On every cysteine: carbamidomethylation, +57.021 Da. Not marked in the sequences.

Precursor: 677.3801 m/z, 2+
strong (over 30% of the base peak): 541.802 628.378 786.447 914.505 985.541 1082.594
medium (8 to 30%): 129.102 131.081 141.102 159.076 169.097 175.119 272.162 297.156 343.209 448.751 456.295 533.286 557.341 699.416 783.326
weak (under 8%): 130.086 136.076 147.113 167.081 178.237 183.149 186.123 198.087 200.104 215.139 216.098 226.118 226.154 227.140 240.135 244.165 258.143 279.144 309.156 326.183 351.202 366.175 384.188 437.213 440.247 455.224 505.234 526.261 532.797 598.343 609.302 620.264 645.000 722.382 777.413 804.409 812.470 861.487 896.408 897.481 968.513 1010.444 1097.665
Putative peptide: SALPAQSAATLPAR, 99%
Chemical formula: C58H100N18O19; Theoretical neutral mass: 1352.7412 Da; Share of listed intensity explained: 79%; Bond coverage: 11 of 13; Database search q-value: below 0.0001; From protein: Spectrin beta chain, non-erythrocytic 1 (Sptbn1, Q62261); Neutral mass: 1352.746 Da; Order taken from the database: S1-A2, P12-A13
What each peak is: 131.081: a2; 141.102: int PA-CO; 159.076: b2; 169.097: int PA; 175.119: y1; 198.087: int QS-H2O; 200.104: int AQ; 215.139: int TL; 216.098: int QS; 244.165: a3; 272.162: b3; 297.156: int PAQ; 326.183: y3-NH3; 343.209: y3; 351.202: b4-H2O; 384.188: int PAQS; 440.247: b5; 448.751: y9-H2O(2+); 455.224: int PAQSA; 456.295: y4; 526.261: int PAQSAA; 532.797: y11-H2O(2+); 533.286: y11-NH3(2+); 541.802: y11(2+); 557.341: y5; 598.343: y12(2+); 628.378: y6; 699.416: y7; 786.447: y8; 897.481: y9-NH3; 914.505: y9; 968.513: y10-NH3; 985.541: y10; 1082.594: y11

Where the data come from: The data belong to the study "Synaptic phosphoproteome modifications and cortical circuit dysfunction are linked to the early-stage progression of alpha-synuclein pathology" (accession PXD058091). The sample is from Mus musculus. Sample details: strain: C57; material: sensorimotor cortex homogenate; treatment: monomeric alpha-synuclein (control); time: 3 months post-injection; extract: phosphopeptide enrichment (PolyMAC). The peptides come from proteins digested with trypsin. Tandem mass spectra were obtained on Orbitrap Fusion Lumos by means of HCD fragmentation.